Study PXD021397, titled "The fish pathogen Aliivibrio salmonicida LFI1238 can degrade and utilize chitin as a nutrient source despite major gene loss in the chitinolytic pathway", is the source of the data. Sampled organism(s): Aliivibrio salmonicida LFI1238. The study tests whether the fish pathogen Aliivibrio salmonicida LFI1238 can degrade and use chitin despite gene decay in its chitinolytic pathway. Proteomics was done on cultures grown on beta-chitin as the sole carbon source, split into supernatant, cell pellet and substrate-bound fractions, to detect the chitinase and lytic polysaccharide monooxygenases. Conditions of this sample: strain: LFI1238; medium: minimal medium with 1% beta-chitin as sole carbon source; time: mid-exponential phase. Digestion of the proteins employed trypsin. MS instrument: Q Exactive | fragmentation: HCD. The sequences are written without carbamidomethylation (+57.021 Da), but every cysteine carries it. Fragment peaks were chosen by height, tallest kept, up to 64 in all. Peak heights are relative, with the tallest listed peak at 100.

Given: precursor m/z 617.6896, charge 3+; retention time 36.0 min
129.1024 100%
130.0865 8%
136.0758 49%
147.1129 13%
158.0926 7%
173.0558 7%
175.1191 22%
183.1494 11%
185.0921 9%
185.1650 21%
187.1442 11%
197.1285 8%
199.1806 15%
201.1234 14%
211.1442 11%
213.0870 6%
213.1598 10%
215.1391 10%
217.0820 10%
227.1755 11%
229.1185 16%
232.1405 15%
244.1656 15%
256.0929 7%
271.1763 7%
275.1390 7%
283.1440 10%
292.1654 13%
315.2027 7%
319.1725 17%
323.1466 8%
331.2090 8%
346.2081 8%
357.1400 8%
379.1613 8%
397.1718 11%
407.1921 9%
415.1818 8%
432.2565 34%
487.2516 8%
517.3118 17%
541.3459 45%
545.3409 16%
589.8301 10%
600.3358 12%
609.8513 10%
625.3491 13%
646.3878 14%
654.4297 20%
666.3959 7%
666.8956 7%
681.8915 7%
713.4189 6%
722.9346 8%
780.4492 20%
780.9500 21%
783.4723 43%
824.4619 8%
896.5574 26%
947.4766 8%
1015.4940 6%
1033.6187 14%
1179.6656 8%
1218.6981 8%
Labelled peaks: [(175.1191, "y(1) +R"), (232.1405, "y(2) +G"), (331.2090, "y(3) +V"), (541.3459, "y(5) +PI"), (271.1763, "y(5)^2"), (654.4297, "y(6) +L"), (783.4723, "y(7) +E"), (896.5574, "y(8) +I"), (1033.6187, "y(9) +H"), (517.3118, "y(9)^2"), (1218.6981, "y(11) +GQ"), (609.8513, "y(11)^2"), (666.3959, "y(12)^2 +I"), (722.9346, "y(13)^2 +L"), (780.4492, "y(14)^2 +D"), (292.1654, "b(2) +YK"), (407.1921, "b(3) +D"), (158.0926, "y(1)-NH3"), (275.1390, "b(2)-NH3"), (323.1466, "int. GQH"), (136.0758, "immonium Y"), (666.8956, "y(12)^2 iso1"), (780.9500, "y(14)^2 iso1")]
Top hit: YKDLIGQHIELPIVGR (confidence 0.99)
Mods: none
Elemental formula: C85H139N23O23
Calculated mass: 1850.0414 Da
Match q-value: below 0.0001
Species: Aliivibrio salmonicida
Looks chimeric with: ETTTIIDGAGDETIISGR, 3+, precursor 616.98. Ions: y(3) 319.1725, y(4) 432.2565, y(5) 545.3409, y(6) 646.3878, y(9) 947.4766